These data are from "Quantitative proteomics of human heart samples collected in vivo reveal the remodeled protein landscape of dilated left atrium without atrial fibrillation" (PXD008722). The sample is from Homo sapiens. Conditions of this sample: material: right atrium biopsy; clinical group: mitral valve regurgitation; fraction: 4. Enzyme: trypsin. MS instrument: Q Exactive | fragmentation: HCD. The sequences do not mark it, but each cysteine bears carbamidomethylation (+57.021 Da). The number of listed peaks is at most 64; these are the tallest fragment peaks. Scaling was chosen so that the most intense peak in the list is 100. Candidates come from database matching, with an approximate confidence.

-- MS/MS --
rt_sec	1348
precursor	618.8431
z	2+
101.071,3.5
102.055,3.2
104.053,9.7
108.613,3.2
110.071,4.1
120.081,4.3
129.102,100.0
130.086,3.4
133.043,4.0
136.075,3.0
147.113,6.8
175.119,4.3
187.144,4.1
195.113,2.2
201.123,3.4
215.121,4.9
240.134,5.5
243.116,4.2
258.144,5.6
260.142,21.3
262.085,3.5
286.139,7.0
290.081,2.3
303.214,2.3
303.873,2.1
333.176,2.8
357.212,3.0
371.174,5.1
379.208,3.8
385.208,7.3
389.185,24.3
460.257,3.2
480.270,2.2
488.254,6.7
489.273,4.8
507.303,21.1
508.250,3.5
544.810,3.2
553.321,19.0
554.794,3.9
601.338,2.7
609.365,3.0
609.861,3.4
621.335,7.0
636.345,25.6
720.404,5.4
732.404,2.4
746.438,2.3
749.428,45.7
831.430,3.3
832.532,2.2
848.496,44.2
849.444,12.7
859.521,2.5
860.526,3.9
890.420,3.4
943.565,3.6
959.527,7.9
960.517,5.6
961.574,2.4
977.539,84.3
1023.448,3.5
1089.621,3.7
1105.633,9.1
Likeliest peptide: MKEVLEGFRK (0.99)
Modified residues: none
Calculated mass: 1235.6696 Da
Share of listed intensity explained: 78%
Cleavages seen: 8 of 9
Organism: Homo sapiens
Neutral mass: 1235.672 Da
Order taken from the database: G7-F8
Explained peaks: y1-H2O at 129.102, y8 at 977.539, y6 at 749.428, y7 at 848.496, y5 at 636.345, b3 at 389.185, b2 at 260.142, y4 at 507.303, y9(2+) at 553.321, imm(M) at 104.053, y9 at 1105.633, y8-H2O at 959.527, y1 at 147.113, b4 at 488.254, y8-NH3 at 960.517, int. KE at 258.144, int. KE-H2O at 240.134, b3-H2O at 371.174, y8(2+) at 489.273, imm(F) at 120.081, b2-NH3 at 243.116, y1-NH3 at 130.086, a4 at 460.257, y9-NH3(2+) at 544.810, imm(E) at 102.055, int. KEV at 357.212, b5 at 601.338, y6-NH3 at 732.404, y2 at 303.214, y8-H2O(2+) at 480.270